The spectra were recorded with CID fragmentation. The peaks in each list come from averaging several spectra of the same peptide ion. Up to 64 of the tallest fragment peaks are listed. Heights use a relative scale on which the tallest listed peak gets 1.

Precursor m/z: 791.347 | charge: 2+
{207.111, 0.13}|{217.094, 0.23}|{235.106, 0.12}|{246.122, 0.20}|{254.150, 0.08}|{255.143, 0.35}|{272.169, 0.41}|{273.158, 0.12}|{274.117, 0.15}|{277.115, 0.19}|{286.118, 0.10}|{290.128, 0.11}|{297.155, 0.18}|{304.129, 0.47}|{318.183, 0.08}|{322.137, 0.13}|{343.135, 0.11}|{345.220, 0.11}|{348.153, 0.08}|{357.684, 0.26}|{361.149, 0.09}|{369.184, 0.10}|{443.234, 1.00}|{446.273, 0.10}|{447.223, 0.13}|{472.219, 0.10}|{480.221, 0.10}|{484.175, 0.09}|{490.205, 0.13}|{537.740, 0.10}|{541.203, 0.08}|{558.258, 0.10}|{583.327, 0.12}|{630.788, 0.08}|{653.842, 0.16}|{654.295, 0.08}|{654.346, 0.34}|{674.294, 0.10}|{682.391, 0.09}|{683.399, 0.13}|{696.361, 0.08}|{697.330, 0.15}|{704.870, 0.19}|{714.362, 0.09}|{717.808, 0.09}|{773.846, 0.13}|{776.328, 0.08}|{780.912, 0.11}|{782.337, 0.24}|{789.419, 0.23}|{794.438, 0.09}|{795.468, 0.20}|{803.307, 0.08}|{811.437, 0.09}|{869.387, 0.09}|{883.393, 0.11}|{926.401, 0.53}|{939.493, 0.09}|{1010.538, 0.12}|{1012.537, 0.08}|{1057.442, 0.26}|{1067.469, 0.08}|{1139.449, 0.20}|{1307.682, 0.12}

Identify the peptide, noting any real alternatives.
FSSWMGGDRDGNPR [almost certain]

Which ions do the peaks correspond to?
443.234 y4 | 926.401 y9-NH3 | 304.129 b3-H2O | 272.169 y2 | 255.143 y2-NH3 | 1057.442 y10-NH3 | 782.337 prec-H2O 2+ | 217.094 b2-H2O | 246.122 SW-CO internal | 1139.449 b10 | 274.117 SW internal | 697.330 y6-NH3 | 322.137 b3 | 490.205 b4-H2O | 207.111 a2 | 235.106 b2 | 343.135 SSW-H2O internal | 472.219 y9 2+ | 537.740 y10 2+ | 674.294 y12 2+ | 558.258 y5 | 369.184 y3-NH3 | 361.149 SSW internal | 717.808 y13 2+ | 869.387 y8-NH3 | 714.362 y6 | 696.361 y6-H2O

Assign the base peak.
For m/z 443.234, the assignment is y4: the last 4 residues (GNPR), charge 1+.

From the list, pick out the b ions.
b2, b3 and b10.